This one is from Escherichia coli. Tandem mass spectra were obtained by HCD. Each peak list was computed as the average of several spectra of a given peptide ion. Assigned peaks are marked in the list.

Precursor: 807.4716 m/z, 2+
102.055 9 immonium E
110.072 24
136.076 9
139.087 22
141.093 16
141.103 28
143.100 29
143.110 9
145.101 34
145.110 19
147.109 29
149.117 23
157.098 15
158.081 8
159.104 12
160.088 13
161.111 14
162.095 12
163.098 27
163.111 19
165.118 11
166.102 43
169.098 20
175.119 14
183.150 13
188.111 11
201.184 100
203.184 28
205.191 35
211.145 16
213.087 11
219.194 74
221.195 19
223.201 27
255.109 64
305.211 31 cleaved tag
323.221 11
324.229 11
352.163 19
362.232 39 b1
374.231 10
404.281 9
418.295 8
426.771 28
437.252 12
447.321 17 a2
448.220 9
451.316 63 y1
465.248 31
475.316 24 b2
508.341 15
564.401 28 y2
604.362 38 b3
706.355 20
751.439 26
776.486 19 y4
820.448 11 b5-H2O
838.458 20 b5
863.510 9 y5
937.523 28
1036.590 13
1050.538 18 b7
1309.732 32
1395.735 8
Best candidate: [+304.2054]-GLEFSPDLK[+304.2054], probability 99%
Calculated monoisotopic mass: 1612.9286 Da
Bonds covered: 7 of 8
Organism: Escherichia coli
Order not fixed by the main ion series: P6-D7